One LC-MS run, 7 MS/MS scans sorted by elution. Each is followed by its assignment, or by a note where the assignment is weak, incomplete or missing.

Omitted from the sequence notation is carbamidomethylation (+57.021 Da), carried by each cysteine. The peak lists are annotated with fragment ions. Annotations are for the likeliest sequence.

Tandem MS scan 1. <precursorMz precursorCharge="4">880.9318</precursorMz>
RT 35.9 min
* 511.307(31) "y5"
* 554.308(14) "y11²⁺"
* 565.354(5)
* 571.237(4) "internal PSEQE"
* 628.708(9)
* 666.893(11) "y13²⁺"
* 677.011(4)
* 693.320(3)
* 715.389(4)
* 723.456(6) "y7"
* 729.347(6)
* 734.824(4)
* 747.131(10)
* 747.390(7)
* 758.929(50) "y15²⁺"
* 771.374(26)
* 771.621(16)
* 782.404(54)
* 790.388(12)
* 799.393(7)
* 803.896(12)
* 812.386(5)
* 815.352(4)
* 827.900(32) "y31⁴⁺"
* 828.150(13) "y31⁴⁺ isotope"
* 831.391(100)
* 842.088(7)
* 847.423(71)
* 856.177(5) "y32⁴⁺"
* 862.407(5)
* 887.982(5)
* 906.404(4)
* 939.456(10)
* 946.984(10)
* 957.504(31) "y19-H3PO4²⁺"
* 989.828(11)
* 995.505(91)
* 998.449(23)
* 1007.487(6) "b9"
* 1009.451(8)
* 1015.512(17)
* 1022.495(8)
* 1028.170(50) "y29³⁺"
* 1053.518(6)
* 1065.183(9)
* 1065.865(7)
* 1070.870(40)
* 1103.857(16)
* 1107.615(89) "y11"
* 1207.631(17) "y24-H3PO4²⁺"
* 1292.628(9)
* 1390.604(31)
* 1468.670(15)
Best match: PLPEPSEQEGESVKAS[Phospho]QEPSPKPGTEVIPAAPR isolated at M+2
Conf.: 25%
Could also be: PLPEPSEQEGES[Phospho]VKASQEPSPKPGTEVIPAAPR isolated at M+2, probability 5%; something unlisted, probability 70%
Same sequence; the site is what is uncertain.

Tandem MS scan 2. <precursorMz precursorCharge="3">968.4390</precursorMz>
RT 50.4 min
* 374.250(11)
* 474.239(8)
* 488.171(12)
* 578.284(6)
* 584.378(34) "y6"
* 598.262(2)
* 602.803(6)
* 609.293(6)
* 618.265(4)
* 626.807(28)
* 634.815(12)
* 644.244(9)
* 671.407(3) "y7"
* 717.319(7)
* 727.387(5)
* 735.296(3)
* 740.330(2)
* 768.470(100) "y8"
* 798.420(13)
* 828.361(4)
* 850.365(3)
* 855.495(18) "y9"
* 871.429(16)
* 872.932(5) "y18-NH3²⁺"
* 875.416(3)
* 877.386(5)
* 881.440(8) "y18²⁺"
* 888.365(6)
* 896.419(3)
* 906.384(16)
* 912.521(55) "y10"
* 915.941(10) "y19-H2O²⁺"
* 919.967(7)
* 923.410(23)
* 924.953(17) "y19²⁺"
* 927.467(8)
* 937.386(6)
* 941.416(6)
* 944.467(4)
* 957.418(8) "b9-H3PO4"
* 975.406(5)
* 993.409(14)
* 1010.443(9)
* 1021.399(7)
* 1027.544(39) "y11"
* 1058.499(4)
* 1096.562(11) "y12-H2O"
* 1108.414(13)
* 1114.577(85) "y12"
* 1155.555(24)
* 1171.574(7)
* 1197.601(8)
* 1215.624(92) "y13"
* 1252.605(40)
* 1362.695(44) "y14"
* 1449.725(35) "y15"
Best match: M[Oxidation]QNNSS[Phospho]PSISPNTSFTSDGSPSPLGGIK
Conf.: 50%
Could also be: M[Oxidation]QNNS[Phospho]SPSISPNTSFTSDGSPSPLGGIK, probability 20%; M[Oxidation]QNNSSPSIS[Phospho]PNTSFTSDGSPSPLGGIK, probability 10%; something unlisted, probability 20%
Same sequence; the site is what is uncertain.
Protein match: 5'-3' exoribonuclease 2 (XRN2, Q9H0D6)
Protein positions: 466-493
Organism: Homo sapiens

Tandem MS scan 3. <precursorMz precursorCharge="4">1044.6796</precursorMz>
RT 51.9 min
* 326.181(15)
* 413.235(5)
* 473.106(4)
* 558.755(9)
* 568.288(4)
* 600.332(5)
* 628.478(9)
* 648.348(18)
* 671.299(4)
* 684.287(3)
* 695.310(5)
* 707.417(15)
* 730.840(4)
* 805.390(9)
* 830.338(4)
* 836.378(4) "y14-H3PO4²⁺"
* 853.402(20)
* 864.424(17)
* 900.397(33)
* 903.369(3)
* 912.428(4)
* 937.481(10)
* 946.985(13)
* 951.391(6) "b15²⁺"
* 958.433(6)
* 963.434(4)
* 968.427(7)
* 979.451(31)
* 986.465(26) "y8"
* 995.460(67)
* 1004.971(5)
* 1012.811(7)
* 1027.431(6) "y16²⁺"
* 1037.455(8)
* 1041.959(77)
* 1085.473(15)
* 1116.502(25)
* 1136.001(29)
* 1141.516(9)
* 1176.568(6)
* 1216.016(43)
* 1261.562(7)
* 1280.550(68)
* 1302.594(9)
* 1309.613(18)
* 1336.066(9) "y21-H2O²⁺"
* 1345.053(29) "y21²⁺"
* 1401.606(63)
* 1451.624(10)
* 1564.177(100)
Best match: GSCEITTREYCEFMHGYFHEEAT[Phospho]LCSQVHCLDK isolated at M+1
Conf.: 45%
Could also be: GSCEITTREYCEFMHGYFHEEATLCS[Phospho]QVHCLDK isolated at M+1, probability 15%; something unlisted, probability 40%
Same sequence; the site is what is uncertain.

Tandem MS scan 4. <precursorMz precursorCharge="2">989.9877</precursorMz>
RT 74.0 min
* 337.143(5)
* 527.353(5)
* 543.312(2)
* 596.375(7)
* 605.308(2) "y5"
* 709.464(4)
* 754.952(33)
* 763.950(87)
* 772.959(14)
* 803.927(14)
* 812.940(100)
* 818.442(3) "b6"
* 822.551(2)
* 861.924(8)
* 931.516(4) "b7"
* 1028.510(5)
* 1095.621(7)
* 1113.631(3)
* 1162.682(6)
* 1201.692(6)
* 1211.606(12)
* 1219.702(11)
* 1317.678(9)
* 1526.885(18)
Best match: MNLRRFIAY[Phospho]QETVEK isolated at M+1
Conf.: 45%
Could also be: MNLRRFIAYQET[Phospho]VEK isolated at M+1, probability 15%; something unlisted, probability 40%
Same sequence; the site is what is uncertain.

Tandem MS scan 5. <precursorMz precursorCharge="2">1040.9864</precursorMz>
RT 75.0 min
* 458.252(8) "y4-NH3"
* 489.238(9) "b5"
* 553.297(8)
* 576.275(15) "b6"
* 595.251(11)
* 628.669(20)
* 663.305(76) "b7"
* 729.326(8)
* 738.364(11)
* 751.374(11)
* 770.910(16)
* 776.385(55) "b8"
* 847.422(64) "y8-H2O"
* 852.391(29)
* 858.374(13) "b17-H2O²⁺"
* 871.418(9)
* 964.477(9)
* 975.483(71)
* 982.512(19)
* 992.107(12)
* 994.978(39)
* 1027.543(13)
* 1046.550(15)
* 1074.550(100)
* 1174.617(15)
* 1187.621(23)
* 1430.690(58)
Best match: RTGSSSSILS[Phospho]ASSESSEKAK isolated at M+2
Conf.: 25%
Could also be: RTGSSSSILSASSES[Phospho]SEKAK isolated at M+2, probability 15%; RTGSSSSILSASSESS[Phospho]EKAK isolated at M+2, probability 10%; RTGSSSSILSASS[Phospho]ESSEKAK isolated at M+2, probability 5%; something unlisted, probability 45%
Same sequence; the site is what is uncertain.

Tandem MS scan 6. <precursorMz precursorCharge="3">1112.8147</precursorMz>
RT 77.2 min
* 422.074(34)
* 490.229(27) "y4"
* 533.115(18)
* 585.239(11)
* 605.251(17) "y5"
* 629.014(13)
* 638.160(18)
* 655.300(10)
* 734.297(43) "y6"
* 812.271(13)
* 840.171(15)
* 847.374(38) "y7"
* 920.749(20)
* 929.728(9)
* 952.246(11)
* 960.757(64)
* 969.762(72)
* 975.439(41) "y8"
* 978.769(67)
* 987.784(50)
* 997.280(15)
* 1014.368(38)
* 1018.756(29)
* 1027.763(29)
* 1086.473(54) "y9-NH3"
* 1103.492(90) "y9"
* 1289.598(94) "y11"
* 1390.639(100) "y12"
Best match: ESSNNEQDNSLLEQY[Phospho]LTSVQQLEDADER isolated at M+2
Conf.: 30%
Could also be: ESS[Phospho]NNEQDNSLLEQYLTSVQQLEDADER isolated at M+2, probability 20%; ES[Phospho]SNNEQDNSLLEQYLTSVQQLEDADER isolated at M+2, probability 20%; ESSNNEQDNS[Phospho]LLEQYLTSVQQLEDADER isolated at M+2, probability 10%; something unlisted, probability 20%
Same sequence; the site is what is uncertain.
Protein match: Centrosomal protein of 97 kDa (CEP97, Q8IW35)
Protein positions: 761-788
Organism: Homo sapiens

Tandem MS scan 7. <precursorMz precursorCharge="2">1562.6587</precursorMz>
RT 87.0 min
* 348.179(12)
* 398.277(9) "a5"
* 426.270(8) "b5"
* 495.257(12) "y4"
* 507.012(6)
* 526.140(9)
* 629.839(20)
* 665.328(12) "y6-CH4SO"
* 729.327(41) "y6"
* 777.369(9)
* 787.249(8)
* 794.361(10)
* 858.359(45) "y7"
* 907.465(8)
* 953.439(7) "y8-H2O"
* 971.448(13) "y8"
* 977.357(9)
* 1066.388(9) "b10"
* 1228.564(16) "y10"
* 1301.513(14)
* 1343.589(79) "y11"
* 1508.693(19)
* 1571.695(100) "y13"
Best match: AALGLQDS[Phospho]DDEDAAVDIDEQIESM[Oxidation]FNSK isolated at M+2
Conf.: 90%
Explained intensity: 74%
Bond coverage: 9 of 27
Protein match: Probable ATP-dependent RNA helicase DDX46 (DDX46, Q7L014)
Protein positions: 797-824
Organism: Homo sapiens
Order not shown by the fragments: A1-L5, Q6-D10, E11-V15, D16-I17, E19-Q20, S23-M24, F25-K28

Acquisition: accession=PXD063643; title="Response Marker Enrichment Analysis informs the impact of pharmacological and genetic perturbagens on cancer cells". organism=Homo sapiens. This study builds and validates an enrichment method, Response Marker Enrichment Analysis, for inferring the effects of drugs on cancer cells from proteomics data. In this phosphoproteomics set, three acute myeloid leukaemia cell lines (P31/FUJ, MV4-11, HL-60) were treated with cytarabine for 2, 6 or 24 hours or left as controls, in triplicate, to build compound activity marker signatures. Peptides were produced with trypsin as the protease. The data come from Q Exactive.